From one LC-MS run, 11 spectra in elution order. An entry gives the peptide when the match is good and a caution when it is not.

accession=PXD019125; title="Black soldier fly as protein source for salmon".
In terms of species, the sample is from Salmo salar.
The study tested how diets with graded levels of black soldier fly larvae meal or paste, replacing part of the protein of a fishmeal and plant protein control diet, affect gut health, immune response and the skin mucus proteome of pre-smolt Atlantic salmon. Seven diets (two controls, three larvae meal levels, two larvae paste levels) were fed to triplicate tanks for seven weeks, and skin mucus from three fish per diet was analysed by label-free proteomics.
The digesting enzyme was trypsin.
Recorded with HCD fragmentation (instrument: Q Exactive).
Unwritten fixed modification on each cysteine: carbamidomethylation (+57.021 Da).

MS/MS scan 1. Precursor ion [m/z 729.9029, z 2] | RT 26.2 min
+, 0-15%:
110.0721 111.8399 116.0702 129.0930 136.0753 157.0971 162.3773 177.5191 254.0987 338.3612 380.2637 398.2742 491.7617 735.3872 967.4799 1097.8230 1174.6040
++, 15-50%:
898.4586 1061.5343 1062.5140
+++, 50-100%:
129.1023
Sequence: GVKLYYTTVTASR
P(correct): 90%
Also possible: nothing close
Formula: C66H107N17O20
From protein: SH3 domain-binding glutamic acid-rich-like protein 3 (SH3L3, B5X4J6)
Residues whose order the peaks leave open: G1-V2, T7-R13
Peak annotations:
129.1023,a2
136.0753,immonium Y
157.0971,b2
380.2637,b4-H2O
398.2742,b4
735.3872,y7
898.4586,y8
1061.5343,y9
1174.6040,y10

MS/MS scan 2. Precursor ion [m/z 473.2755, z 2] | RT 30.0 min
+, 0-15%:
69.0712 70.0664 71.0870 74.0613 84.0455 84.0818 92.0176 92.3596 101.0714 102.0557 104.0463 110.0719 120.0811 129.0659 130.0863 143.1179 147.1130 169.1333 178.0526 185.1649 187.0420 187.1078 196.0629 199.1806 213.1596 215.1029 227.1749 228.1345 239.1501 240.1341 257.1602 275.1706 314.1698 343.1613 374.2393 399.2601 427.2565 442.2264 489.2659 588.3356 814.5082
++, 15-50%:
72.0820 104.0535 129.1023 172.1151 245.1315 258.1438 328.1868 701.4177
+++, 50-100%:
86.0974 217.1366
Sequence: MIIVDVQK
P(correct): 99%
Also possible: nothing close
Formula: C42H76N10O12S
From protein: Tumor-associated calcium signal transducer 2 (TACD2, B5XFC3)
Residues whose order the peaks leave open: none
Peak annotations:
72.0820,immonium V
84.0455,immonium Q-NH3
84.0818,immonium K-NH3
86.0974,immonium L/I
101.0714,immonium Q
104.0535,immonium M
129.1023,y1-H2O
130.0863,y1-NH3
147.1130,y1
185.1649,internal-IV-CO
187.1078,internal-VD-CO
199.1806,internal-II-CO
213.1596,internal-IV
215.1029,internal-VD
217.1366,a2
227.1749,internal-II
228.1345,internal-VQ
245.1315,b2
257.1602,y2-H2O
258.1438,y2-NH3
275.1706,y2
314.1698,internal-VDV
328.1868,internal-IVD
343.1613,internal-DVQ
374.2393,y3
427.2565,internal-IVDV
442.2264,internal-VDVQ
489.2659,y4
588.3356,y5
701.4177,y6
814.5082,y7

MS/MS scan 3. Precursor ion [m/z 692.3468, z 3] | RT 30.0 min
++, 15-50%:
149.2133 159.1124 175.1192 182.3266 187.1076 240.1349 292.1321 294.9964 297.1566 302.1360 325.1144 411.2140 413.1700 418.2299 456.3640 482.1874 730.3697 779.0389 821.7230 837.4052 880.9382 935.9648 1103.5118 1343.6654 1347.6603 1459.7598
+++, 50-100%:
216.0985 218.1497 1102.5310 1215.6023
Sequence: VSQSDVLMLHQQYQAEKA
P(correct): 90%
Also possible: nothing close
Formula: C89H143N25O30S
Residues whose order the peaks leave open: V1-S2, S4-V6, L7-M8, H10-Q11, Q12-Q14, A15-E16, K17-A18
Peak annotations:
159.1124,a2
187.1076,b2
216.0985,internal-SQ
218.1497,y2
297.1566,b3-H2O
302.1360,internal-SDV
418.2299,y4
730.3697,y12^2+
837.4052,y7
880.9382,y15^2+
935.9648,y16-H2O^2+
1102.5310,y9
1215.6023,y10
1459.7598,y12

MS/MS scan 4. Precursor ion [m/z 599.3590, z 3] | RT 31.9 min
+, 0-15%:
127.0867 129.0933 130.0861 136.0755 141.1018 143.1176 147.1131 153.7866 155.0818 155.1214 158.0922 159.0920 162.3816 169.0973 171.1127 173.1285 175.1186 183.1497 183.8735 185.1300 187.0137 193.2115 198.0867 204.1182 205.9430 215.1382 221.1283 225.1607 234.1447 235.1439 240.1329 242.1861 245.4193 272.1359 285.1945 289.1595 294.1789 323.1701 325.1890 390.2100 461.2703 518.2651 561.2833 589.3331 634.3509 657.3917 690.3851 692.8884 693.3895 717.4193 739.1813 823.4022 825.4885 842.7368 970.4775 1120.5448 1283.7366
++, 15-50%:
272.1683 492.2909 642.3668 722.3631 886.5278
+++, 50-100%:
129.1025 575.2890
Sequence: KLGITPLNELKQNLSK
P(correct): 50%
Also possible: KLGITPLNELKQNISK, probability 50%
Peak annotations for the leading candidate:
129.1025,y1-H2O
130.0861,y1-NH3
141.1018,b3-H2O^2+
147.1131,y1
225.1607,b2-NH3
234.1447,y2
242.1861,b2
461.2703,y4
589.3331,y5
642.3668,y11^2+
692.8884,y12^2+
693.3895,y12^2+ isotope
717.4193,y6
825.4885,b15^2+
1283.7366,y11
Likely interfering peptide: LKVASSAPAFTFGQTNR, 3+, precursor 598.99. Ions: y1 175.1186, y2 289.1595, y3 390.2100, y4 518.2651, y5 575.2890, b7 657.3917, y7 823.4022, y8 970.4775

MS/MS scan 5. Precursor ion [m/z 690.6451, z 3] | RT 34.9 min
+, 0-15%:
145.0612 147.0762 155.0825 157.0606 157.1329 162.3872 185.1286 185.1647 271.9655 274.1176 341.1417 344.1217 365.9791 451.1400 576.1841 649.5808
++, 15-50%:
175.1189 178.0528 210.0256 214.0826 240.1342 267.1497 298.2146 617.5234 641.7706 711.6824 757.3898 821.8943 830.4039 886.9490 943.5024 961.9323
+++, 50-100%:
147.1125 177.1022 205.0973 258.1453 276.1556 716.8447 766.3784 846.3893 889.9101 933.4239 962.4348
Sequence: FGSSGSDSSFRMFQSSVEK
P(correct): 90%
Also possible: nothing close
Formula: C88H132N24O32S
Residues whose order the peaks leave open: G5-D7, S8-V17
Peak annotations:
145.0612,internal-GS
147.1125,y1
177.1022,a2
205.0973,b2
258.1453,y2-H2O
274.1176,b3-H2O
276.1556,y2
716.8447,y12^2+
846.3893,y15^2+
889.9101,y16^2+
933.4239,y17^2+
961.9323,y18^2+

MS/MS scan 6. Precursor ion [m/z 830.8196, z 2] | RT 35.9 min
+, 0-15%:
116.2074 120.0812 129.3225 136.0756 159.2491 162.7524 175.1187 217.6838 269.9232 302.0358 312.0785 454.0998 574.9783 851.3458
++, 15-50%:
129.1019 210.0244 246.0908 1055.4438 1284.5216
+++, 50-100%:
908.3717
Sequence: MGGMDNFGGMNNMER
P(correct): 90%
Also possible: nothing close
Formula: C64H101N21O23S4
From protein: Heterogeneous nuclear ribonucleoprotein M isoform X1 (LOC106573572, A0A1S3MM80)
Residues whose order the peaks leave open: M1-G3, D5-N6, G9-E14
Peak annotations:
120.0812,immonium F
175.1187,y1
246.0908,b3
851.3458,y7
908.3717,y8
1055.4438,y9
1284.5216,y11

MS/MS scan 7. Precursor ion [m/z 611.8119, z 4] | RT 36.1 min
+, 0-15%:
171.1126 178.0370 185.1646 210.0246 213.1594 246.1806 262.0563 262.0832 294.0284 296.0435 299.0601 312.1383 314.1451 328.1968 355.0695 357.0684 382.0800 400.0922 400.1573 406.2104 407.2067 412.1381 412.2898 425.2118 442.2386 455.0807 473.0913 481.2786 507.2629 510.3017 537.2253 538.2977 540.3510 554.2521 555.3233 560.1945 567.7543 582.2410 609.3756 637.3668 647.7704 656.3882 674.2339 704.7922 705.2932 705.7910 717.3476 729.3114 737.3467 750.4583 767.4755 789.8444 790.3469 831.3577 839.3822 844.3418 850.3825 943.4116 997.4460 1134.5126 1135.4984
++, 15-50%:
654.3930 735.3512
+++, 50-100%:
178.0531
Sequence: LVKAGANIVGINCHFDPMTCVK
P(correct): 99%
Also possible: nothing close
Formula: C106H174N30O30S3
From protein: Betaine--homocysteine S-methyltransferase 1 (bhmt, B5DGE7)
Residues whose order the peaks leave open: L1-V2, K3-A4, G5-A6, G10-I11, P17-M18, V21-K22
Peak annotations:
185.1646,a2
213.1594,b2
246.1806,y2
314.1451,internal-AGAN
328.1968,internal-KAGA
400.1573,internal-HFD
406.2104,y3
412.1381,internal-NCH
412.2898,b4
507.2629,y4
540.3510,b6
560.1945,internal-CHFD
567.7543,y9^2+
637.3668,b7-NH3
647.7704,y10^2+
654.3930,b7
704.7922,y11^2+
705.2932,y11^2+ isotope
705.7910,y11^2+ 2nd isotope
717.3476,y6-H2O
735.3512,y6
767.4755,b8
789.8444,y13^2+
790.3469,y13^2+ isotope
839.3822,y14^2+
850.3825,y7
997.4460,y8
1134.5126,y9

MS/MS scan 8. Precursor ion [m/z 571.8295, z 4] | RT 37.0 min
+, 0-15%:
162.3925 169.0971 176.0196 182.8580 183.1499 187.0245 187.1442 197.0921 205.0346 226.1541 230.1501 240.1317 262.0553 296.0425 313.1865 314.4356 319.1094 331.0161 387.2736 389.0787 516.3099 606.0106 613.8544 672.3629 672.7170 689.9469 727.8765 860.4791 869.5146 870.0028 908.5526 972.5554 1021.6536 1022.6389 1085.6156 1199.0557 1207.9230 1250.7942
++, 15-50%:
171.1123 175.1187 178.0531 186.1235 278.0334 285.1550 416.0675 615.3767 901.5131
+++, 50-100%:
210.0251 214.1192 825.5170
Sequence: VAVNVEETKTKLM[+15.9949]PIVEIVR
P(correct): 90%
Also possible: nothing close
Formula: C101H178N26O31S
Residues whose order the peaks leave open: V1-A2, V3-V5, E6-L12, P14-I15, I18-V19
Peak annotations:
171.1123,b2
175.1187,y1
285.1550,internal-AVN
313.1865,internal-VNV
387.2736,y3
516.3099,y4
615.3767,y5
825.5170,y7
901.5131,y15^2+
908.5526,y8-CH4SO
972.5554,y8

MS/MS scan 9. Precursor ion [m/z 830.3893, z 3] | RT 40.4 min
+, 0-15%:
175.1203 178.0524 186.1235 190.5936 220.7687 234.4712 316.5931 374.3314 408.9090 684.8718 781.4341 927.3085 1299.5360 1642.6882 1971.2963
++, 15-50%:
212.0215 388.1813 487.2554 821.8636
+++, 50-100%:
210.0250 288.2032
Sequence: SGKDVVFNPEEDDFEHQLDLR
P(correct): 90%
Also possible: nothing close
Formula: C108H161N29O39
Residues whose order the peaks leave open: S1-D4, V6-N8, P9-E15, H16-D19
Peak annotations:
175.1203,y1
186.1235,internal-GK
288.2032,y2
388.1813,b4
487.2554,b5
781.4341,y6
821.8636,y13^2+

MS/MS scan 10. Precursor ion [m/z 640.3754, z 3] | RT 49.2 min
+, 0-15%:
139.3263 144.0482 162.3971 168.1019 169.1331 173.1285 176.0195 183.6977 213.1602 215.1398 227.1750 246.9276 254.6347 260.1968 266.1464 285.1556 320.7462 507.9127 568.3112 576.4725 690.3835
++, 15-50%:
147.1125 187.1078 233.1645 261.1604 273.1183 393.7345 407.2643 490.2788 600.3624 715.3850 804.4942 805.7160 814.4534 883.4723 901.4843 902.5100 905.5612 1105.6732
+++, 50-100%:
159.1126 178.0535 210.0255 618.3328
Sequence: SVFRQPVSLTGNLLFLK
P(correct): 99%
Also possible: nothing close
Formula: C90H147N23O23
From protein: D-3-phosphoglycerate dehydrogenase (LOC106586211, A0A1S3PM81)
Residues whose order the peaks leave open: S1-V2, F3-R4, L9-T10, G11-L14
Peak annotations:
147.1125,y1
159.1126,a2
187.1078,b2
215.1398,internal-LT
227.1750,internal-LL
233.1645,internal-LF-CO
260.1968,y2
261.1604,internal-LF
273.1183,internal-TGN
285.1556,internal-GNL
407.2643,y3
490.2788,b4
618.3328,b5
715.3850,b6
804.4942,y7
814.4534,b7
883.4723,b8-H2O
901.4843,b8
1105.6732,y10

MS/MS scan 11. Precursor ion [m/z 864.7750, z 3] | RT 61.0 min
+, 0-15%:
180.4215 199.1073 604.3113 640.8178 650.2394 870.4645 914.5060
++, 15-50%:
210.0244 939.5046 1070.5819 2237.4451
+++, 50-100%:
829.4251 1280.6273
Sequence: MDRALLELQLEPEDLFQTFQR
P(correct): 60%
Also possible: anything else, probability 40%
Peak annotations:
640.8178,y10^2+
829.4251,b7
939.5046,y7
1280.6273,y10